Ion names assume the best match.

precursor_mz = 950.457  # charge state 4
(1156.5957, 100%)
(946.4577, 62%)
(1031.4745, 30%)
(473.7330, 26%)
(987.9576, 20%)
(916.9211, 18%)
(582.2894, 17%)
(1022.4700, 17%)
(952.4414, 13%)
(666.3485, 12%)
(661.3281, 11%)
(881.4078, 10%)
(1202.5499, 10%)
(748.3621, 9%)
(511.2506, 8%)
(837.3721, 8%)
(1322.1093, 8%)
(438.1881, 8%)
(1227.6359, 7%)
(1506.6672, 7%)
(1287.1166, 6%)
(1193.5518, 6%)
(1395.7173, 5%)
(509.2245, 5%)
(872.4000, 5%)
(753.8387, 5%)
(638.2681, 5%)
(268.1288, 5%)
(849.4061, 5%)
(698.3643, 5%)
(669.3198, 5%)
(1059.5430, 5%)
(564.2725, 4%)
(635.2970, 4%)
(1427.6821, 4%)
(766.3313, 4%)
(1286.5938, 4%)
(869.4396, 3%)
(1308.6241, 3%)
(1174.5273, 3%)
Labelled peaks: y6 at 564.2725, y7 +P at 661.3281, y8 +S at 748.3621, y9 +T at 849.4061, y10 +P at 946.4577, y10²⁺ at 473.7330, y11 +I at 1059.5430, y12 +P at 1156.5957, y13 +A at 1227.6359, y15 +PA at 1395.7173, y15²⁺ at 698.3643, y19²⁺ at 869.4396, b3 +NWH at 438.1881, b4 +A at 509.2245, b5 +E at 638.2681, b7 +GA at 766.3313, b8 +A at 837.3721, b14 at 1506.6672, b14²⁺ at 753.8387, b17²⁺ +PSA at 881.4078, b18²⁺ +A at 916.9211, b19²⁺ +A at 952.4414, b19³⁺ at 635.2970, b20²⁺ +A at 987.9576, b21²⁺ +S at 1031.4745, b25²⁺ at 1202.5499, b27²⁺ +PA at 1286.5938, b28²⁺ +A at 1322.1093, b17-H2O²⁺ at 872.4000, b21-H2O²⁺ at 1022.4700, b25-H2O²⁺ at 1193.5518, int(PSTGPA) at 511.2506
Putative peptide: NWHAEGAAPSRAEEPSAAAASPSTGPAAPIPTSPSTSGGR
Estimated probability: 99%
Could also be: none
Calculated mass: 3797.7994 Da
Matched intensity: 89%
Cleavages seen: 20 of 39
Measured neutral mass: 3797.799 Da
Order taken from the database: N1-H3, G6-A7, P9-E14, P15-A17, P22-G25, P26-A27, S35-R40

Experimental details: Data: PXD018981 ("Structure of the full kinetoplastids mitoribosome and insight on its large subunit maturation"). Species listed for the study: Leishmania tarentolae and Trypanosoma cruzi cruzi. The digestion used trypsin. The instrument in this experiment was Q Exactive.